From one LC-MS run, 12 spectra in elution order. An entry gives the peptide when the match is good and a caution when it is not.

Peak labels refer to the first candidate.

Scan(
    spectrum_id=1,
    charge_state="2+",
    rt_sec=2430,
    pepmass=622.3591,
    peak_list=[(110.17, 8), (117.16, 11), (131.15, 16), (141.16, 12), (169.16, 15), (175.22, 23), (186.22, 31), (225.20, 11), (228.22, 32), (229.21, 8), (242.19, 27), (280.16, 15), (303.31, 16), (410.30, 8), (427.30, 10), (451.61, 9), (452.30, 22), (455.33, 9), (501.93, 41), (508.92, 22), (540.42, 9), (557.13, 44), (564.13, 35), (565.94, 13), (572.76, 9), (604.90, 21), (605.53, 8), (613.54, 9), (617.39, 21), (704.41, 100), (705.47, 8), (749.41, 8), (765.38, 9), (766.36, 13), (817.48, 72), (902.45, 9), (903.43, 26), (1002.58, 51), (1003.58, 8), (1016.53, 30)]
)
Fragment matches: {"y1 +R": 175.22, "y6": 617.39, "y7 +S": 704.41, "y8 +I": 817.48, "y9 +K[Carbamidomethyl]": 1002.58, "y9^2": 501.93, "y10^2 +Q": 565.94, "b2 +IQ": 242.19, "b3 +K[Carbamidomethyl]": 427.30, "b4 +I": 540.42, "b2-17": 225.20, "b3-17": 410.30, "precursor-18^2": 613.54, "y7 isotope": 705.47, "y9 isotope": 1003.58}
What it could be:
#1 IQK[Carbamidomethyl]ISGANLSR (confidence 90%)
Mods: carbamidomethylation on K3; Mass error: -0.6 ppm; Matched intensity: 49%; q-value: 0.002; Residues whose order the peaks leave open: G6-S10

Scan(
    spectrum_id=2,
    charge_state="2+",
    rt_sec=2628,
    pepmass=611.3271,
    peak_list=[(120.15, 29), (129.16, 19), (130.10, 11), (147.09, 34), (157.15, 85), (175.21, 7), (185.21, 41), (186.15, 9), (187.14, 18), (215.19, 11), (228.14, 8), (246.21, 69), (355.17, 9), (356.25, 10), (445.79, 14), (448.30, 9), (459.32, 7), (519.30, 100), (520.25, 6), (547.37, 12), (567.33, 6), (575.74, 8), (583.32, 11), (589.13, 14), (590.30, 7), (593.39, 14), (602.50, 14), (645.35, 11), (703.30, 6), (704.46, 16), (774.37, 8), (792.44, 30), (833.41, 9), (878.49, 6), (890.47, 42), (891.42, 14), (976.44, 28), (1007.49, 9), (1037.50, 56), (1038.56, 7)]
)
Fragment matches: {"y1 +K": 147.09, "y2 +V": 246.21, "y4 +SD": 448.30, "y5 +A": 519.30, "y6 +K[Carbamidomethyl]": 704.46, "y7 +E": 833.41, "y8 +G": 890.47, "y8^2": 445.79, "y9 +F": 1037.50, "y10^2 +I": 575.74, "b2 +AI": 185.21, "b6": 703.30, "b7 +A": 774.37, "b9 +SD": 976.44, "y1-18": 129.16, "y2-18": 228.14, "a2": 157.15, "precursor-18^2": 602.50, "immonium F": 120.15, "y5 isotope": 520.25, "y8 isotope": 891.42, "y9 isotope": 1038.56}
What it could be:
#1 AIFGEK[Carbamidomethyl]ASDVK (confidence 75%)

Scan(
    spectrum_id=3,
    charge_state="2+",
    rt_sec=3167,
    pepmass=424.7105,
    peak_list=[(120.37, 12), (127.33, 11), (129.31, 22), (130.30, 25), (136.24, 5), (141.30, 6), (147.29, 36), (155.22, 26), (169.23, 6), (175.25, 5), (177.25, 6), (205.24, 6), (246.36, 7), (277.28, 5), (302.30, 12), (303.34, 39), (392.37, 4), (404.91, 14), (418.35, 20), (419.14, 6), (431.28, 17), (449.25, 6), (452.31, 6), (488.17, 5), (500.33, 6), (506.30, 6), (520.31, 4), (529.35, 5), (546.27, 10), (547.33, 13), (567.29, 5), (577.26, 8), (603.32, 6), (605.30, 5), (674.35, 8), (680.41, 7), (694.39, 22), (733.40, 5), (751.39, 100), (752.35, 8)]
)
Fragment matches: {"y1 +K": 147.29, "y2 +V": 246.36, "y3 +G": 303.34, "y4 +D": 418.35, "y5 +E": 547.33, "y6 +F": 694.39, "y7 +G": 751.39, "b2 +PG": 155.22, "b3 +F": 302.30, "b4 +E": 431.28, "b5 +D": 546.27, "b6 +G": 603.32, "y1-18": 129.31, "y1-17": 130.30, "y7-18": 733.40, "a2": 127.33, "immonium F": 120.37, "y7 isotope": 752.35}
What it could be:
#1 PGFEDGVK (confidence 99%)
Mods: none; Mass error: -1.3 ppm; Matched intensity: 74%; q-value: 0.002; Residues whose order the peaks leave open: none

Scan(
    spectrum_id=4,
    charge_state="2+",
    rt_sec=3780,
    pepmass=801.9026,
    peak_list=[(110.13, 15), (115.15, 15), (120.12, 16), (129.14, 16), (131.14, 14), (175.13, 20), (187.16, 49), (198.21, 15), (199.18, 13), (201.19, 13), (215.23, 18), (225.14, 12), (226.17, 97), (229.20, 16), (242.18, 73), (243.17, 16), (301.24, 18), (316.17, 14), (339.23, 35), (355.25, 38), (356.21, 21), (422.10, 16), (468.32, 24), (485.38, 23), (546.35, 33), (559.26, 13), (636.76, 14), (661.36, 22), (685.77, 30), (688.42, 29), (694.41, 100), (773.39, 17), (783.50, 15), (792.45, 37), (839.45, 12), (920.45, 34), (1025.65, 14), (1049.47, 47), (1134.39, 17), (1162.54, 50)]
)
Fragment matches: {"y1 +R": 175.13, "y5": 546.35, "y6 +D": 661.36, "y8 +QM": 920.45, "y9 +E": 1049.47, "y10 +L": 1162.54, "y12^2 +PQ": 694.41, "b2 +TL": 215.23, "a2": 187.16}
What it could be:
#1 TLPQLEQMDGNSLR with an M+1 precursor (confidence 50%)
#2 TIPQLEQMDGNSLR with an M+1 precursor (confidence 50%)
Mass alone cannot separate the I and L versions.

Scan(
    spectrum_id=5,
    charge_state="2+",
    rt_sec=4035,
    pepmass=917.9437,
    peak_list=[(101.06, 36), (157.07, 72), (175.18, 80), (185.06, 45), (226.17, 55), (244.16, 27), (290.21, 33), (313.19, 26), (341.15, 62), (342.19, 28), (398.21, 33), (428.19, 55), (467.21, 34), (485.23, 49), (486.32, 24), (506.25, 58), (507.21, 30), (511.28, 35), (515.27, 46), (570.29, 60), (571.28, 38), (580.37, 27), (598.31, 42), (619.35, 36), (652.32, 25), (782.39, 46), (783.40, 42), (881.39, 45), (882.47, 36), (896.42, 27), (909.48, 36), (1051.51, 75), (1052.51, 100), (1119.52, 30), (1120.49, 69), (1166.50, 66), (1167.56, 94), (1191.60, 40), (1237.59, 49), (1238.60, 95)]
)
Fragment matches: {"y1 +R": 175.18, "y2 +D": 290.21, "y4 +SE": 506.25, "y5 +I": 619.35, "y6 +Y": 782.39, "y7 +V": 881.39, "y9 +GI": 1051.51, "y10 +N[Deamidated]": 1166.50, "y11 +A": 1237.59, "b2 +SP": 185.06, "b3 +Q": 313.19, "b4 +D": 428.19, "b5 +G": 485.23, "b6 +L": 598.31, "b5-18": 467.21, "b6-18": 580.37, "b7-17": 652.32, "a2": 157.07, "a6": 570.29}
What it could be:
#1 SPQDGLAN[Deamidated]GIVYISEDR (confidence 90%)
Mods: deamidation on N8; Mass error: -0.9 ppm; Matched intensity: 48%; Residues whose order the peaks leave open: S1-P2, G9-I10, S14-E15

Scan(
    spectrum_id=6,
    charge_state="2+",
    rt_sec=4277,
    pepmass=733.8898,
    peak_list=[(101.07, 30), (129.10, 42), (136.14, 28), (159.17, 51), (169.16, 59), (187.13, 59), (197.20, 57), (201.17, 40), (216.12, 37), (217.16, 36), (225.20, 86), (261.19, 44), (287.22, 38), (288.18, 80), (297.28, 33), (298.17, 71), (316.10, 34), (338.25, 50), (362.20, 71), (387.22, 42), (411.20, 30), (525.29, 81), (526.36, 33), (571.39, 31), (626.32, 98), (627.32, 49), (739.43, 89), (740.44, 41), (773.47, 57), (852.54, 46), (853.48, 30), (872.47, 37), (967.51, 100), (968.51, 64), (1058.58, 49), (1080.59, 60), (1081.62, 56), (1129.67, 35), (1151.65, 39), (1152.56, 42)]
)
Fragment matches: {"y2 +NK": 261.19, "y3 +T": 362.20, "y4 +Y": 525.29, "y5 +T": 626.32, "y6 +L": 739.43, "y7 +I": 852.54, "y8 +D": 967.51, "y9 +L": 1080.59, "y10 +A": 1151.65, "b2 +VS": 187.13, "b3 +Q[Deamidated]": 316.10, "b4 +A": 387.22, "y1-18": 129.10, "b2-18": 169.16, "b3-18": 298.17, "a2": 159.17, "a3": 288.18, "immonium Y": 136.14, "y4 isotope": 526.36, "y5 isotope": 627.32, "y6 isotope": 740.44, "y7 isotope": 853.48, "y8 isotope": 968.51}
What it could be:
#1 VSQ[Deamidated]ALDILTYTNK (confidence 98%)
Mods: deamidation on Q3; Mass error: -0.9 ppm; Matched intensity: 64%; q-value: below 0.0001; Residues whose order the peaks leave open: V1-S2, N12-K13

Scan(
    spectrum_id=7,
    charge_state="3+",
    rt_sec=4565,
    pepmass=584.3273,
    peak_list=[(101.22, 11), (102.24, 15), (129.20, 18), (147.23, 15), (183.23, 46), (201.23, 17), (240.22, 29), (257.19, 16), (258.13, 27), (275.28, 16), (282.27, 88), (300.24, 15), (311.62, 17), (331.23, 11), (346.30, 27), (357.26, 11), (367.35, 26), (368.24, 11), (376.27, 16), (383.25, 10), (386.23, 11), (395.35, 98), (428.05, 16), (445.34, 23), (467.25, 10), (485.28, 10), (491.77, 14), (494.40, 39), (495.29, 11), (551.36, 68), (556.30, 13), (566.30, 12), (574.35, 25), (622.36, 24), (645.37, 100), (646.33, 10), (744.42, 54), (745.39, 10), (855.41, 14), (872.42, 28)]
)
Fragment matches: {"y1 +K": 147.23, "y2 +Q": 275.28, "y3 +A": 346.30, "y4 +V": 445.34, "y5 +E": 574.35, "y6 +A": 645.37, "y7 +V": 744.42, "y8 +Q": 872.42, "b2 +[Delta:H(2)C(2)]-VG": 183.23, "b3 +V": 282.27, "b4 +I": 395.35, "b5 +V": 494.40, "b6 +G": 551.36, "b7 +A": 622.36, "b8^2 +E": 376.27, "y1-18": 129.20, "y2-18": 257.19, "a4 or b8-18^2": 367.35, "y10-18^2 or y5-18": 556.30, "b5 isotope": 495.29, "y6 isotope": 646.33, "y7 isotope": 745.39}
What it could be:
#1 [Delta:H(2)C(2)]-VGVIVGAEQQVAEVAQK (confidence 90%)
Mods: an acetaldehyde adduct on the N-terminus; Mass error: -1.4 ppm; Matched intensity: 75%; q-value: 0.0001; Residues whose order the peaks leave open: V1-G2

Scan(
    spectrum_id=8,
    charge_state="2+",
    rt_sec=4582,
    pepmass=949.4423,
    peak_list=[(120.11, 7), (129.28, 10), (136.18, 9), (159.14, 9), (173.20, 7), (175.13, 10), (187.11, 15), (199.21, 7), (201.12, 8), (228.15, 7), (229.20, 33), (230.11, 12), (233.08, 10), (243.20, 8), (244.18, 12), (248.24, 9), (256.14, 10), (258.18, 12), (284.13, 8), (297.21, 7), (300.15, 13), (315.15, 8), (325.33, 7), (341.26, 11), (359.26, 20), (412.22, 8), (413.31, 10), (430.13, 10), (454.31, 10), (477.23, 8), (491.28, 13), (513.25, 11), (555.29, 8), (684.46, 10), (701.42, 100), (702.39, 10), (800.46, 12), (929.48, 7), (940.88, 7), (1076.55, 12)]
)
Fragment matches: {"y2 +TK": 248.24, "y4 +NE": 491.28, "y6 +PL": 701.42, "y7 +V": 800.46, "y8 +E": 929.48, "y9 +F": 1076.55, "b2 +N[Deamidated]G": 173.20, "b3 +G": 230.11, "b5 +EA": 430.13, "b4-18": 341.26, "b5-18": 412.22, "b6-18": 513.25, "y3-18 or b4": 359.26, "y12^2 or y6-17": 684.46, "immonium F": 120.11, "y6 isotope": 702.39}
What it could be:
#1 N[Deamidated]GGEATSGFFEVPLNETK (confidence 95%)
Mods: deamidation on N1; Mass error: -2.2 ppm; Matched intensity: 51%; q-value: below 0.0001; Residues whose order the peaks leave open: N1-G2, E4-A5, T6-F9, P13-L14, N15-E16, T17-K18

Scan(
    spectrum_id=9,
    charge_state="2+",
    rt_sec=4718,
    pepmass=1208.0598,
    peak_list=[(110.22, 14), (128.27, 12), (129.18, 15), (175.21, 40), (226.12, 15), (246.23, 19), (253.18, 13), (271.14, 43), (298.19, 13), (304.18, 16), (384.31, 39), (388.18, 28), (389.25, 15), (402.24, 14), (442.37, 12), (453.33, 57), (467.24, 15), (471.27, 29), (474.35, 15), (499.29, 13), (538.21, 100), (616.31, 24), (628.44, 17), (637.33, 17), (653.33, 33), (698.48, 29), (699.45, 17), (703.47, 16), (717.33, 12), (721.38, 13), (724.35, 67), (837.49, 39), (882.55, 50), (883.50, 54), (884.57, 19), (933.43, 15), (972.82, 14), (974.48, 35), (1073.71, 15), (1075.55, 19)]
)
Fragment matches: {"y1 +R": 175.21, "y2 +E": 304.18, "y3 +Y": 467.24, "y4 +A": 538.21, "y5 +D": 653.33, "y6 +A": 724.35, "y7 +L": 837.49, "y8 +H": 974.48, "y9 +T": 1075.55, "b2 +[Acetyl]-LD": 271.14, "b3 +L": 384.31, "b4 +S": 471.27, "b6 +YS": 721.38, "b2-18": 253.18, "b4-18": 453.33, "b5-18": 616.31, "b6-18": 703.47, "b8-18": 933.43, "a1": 128.27, "immonium H": 110.22}
What it could be:
#1 [Acetyl]-LDLSYSETFNQTHLADAYER (confidence 90%)
Mods: acetylation on the N-terminus; Mass error: +1.0 ppm; Matched intensity: 61%; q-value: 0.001; Residues whose order the peaks leave open: L1-D2, Y5-S6, E7-Q11

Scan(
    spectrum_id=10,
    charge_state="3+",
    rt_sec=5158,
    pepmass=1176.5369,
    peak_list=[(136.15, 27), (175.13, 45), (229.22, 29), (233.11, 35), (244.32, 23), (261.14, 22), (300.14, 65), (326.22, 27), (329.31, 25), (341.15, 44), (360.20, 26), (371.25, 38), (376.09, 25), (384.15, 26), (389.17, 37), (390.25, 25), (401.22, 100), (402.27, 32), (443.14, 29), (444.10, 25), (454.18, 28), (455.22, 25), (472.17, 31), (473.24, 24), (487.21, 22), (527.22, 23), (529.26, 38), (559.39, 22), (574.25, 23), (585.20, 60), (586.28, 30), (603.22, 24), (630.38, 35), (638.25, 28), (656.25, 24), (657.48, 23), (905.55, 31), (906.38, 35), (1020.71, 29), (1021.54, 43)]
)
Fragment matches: {"y1 +R": 175.13, "y3 +PE": 401.22, "y4 +Q": 529.26, "y5 +T": 630.38, "y6^2 +F": 389.17, "y7 +Q": 905.55, "b2 +LD": 229.22, "b3 +A": 300.14, "b4 +A": 371.25, "b5 +T": 472.17, "b6 +M": 603.22, "y3-17": 384.15, "b5-18": 454.18, "immonium Y": 136.15, "y3 isotope": 402.27}
What it could be:
#1 LDAATMQAPVSDADTQAYYDQHLDQFTQPER with an M+2 precursor (confidence 90%)
Mods: none; Matched intensity: 45%; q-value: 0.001; Residues whose order the peaks leave open: L1-D2, Q7-D24, P29-E30

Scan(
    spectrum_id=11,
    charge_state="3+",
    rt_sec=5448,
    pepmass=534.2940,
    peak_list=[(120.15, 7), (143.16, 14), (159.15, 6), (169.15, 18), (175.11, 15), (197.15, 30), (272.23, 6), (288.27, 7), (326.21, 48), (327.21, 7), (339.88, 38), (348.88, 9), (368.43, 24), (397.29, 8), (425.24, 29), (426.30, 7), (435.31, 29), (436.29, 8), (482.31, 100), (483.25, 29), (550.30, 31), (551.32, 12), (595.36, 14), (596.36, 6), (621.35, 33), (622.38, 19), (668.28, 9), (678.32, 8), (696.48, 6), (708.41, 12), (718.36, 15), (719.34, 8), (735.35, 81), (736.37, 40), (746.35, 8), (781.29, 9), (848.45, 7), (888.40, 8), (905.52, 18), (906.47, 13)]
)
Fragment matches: {"y1 +R": 175.11, "y2 +L": 288.27, "y3 +F": 435.31, "y4 +D": 550.30, "y5 +A": 621.35, "y6 +N": 735.35, "y7 +L": 848.45, "y8 +G": 905.52, "b2 +[Delta:H(2)C(2)]-VA": 197.15, "b3 +E": 326.21, "b4 +V": 425.24, "b5 +G": 482.31, "b6 +I": 595.36, "b7 +T": 696.48, "b7^2": 348.88, "y6-17": 718.36, "y8-17": 888.40, "b7-18^2": 339.88, "a2": 169.15, "a4": 397.29, "y6^2 or b8-18^2": 368.43, "immonium F": 120.15, "b4 isotope": 426.30, "y3 isotope": 436.29, "b5 isotope": 483.25, "y4 isotope": 551.32, "b6 isotope": 596.36, "y6-17 isotope": 719.34, "y6 isotope": 736.37}
What it could be:
#1 [Delta:H(2)C(2)]-VAEVGITGLNADFLR (confidence 90%)
Mods: an acetaldehyde adduct on the N-terminus; Mass error: -1.2 ppm; Matched intensity: 86%; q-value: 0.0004; Residues whose order the peaks leave open: V1-A2

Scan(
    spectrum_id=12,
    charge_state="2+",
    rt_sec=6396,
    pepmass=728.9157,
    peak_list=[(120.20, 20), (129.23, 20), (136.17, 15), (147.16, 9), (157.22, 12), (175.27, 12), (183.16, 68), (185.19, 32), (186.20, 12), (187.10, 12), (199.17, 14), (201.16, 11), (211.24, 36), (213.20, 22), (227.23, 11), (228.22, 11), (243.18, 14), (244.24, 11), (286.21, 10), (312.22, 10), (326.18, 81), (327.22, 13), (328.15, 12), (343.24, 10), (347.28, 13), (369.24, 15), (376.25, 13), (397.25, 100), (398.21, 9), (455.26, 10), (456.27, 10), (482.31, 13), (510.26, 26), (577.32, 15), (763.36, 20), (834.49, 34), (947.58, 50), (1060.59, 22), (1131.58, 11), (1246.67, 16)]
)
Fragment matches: {"y1 +K": 147.16, "y3 +SL": 347.28, "y5 +TE": 577.32, "y7 +SV": 763.36, "y8 +A": 834.49, "y9 +I": 947.58, "y10 +I": 1060.59, "y11 +A": 1131.58, "y12 +D": 1246.67, "b2 +[Delta:H(2)C(2)]-AL": 211.24, "b3 +D": 326.18, "b4 +A": 397.25, "b5 +I": 510.26, "y2-17": 243.18, "a2": 183.16, "a4": 369.24, "a5": 482.31, "b4 isotope": 398.21}
What it could be:
#1 [Delta:H(2)C(2)]-ALDAIIASVTESLK (confidence 80%)

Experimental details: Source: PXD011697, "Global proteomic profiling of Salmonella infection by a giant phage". Sample conditions: organism: Salmonella enterica serovar Typhimurium; material: cells; medium: M9CA medium with glucose. The peptides come from proteins digested with trypsin. Data were collected on Orbitrap Fusion Lumos. MS2 resolution: low (0.5 m/z tolerance).